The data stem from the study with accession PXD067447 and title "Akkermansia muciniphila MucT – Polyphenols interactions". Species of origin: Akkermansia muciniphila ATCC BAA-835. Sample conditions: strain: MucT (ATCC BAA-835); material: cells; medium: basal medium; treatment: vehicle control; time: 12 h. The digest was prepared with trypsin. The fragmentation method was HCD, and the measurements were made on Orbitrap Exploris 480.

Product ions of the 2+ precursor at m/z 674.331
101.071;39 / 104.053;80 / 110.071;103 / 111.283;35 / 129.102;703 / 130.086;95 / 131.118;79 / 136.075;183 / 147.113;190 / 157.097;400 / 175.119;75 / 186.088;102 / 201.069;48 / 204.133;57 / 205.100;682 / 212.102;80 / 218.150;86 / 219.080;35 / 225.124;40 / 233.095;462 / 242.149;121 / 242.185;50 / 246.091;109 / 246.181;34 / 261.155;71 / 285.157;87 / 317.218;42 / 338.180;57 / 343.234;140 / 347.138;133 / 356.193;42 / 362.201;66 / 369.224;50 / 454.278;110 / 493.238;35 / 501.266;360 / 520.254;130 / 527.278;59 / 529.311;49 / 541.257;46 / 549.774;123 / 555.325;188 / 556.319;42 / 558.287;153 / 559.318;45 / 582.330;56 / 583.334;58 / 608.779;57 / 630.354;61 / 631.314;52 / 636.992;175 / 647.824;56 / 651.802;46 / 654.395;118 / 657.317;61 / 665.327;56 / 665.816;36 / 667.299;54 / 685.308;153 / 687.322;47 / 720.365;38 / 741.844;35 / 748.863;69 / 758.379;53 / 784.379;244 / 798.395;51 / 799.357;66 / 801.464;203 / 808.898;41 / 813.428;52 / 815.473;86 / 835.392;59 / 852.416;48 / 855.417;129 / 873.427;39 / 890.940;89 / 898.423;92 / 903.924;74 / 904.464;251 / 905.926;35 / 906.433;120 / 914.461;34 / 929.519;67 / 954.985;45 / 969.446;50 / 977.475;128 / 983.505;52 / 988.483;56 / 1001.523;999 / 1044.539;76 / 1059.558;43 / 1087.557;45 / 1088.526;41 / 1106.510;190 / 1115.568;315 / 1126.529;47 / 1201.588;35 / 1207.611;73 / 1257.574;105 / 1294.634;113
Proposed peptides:
1) TMNPCFVTHVAK	0.99
Molecular formula: C59H94N16O16S2
Matched intensity: 51%
Residues the ladder does not order: T1-M2
Fragment ions: imm M (104.053); imm H (110.071); y1-H2O (129.102); y1-NH3 (130.086); y1 (147.113); internal PC (201.069); a2 (205.100); internal NP (212.102); y2 (218.150); b2 (233.095); internal MN (246.091); y3 (317.218); internal VTH (338.180); b3 (347.138); y4 (454.278); y9^2 (501.266); y10-NH3^2 (549.774); y5 (555.325); y10^2 (558.287); y6 (654.395); parent-H2O^2 (665.327); parent-NH3^2 (665.816); y7 (801.464); y8 (904.464); y9-H2O (983.505); y9 (1001.523); y10 (1115.568)
Likely co-fragmented peptide: IKGQVAMSYDNGKTWPVK [z=3] - b2 (242.185); y2 (246.181); y3 (343.234); y4 (529.311); y7 (815.473); y8 (929.519); y10 (1207.611)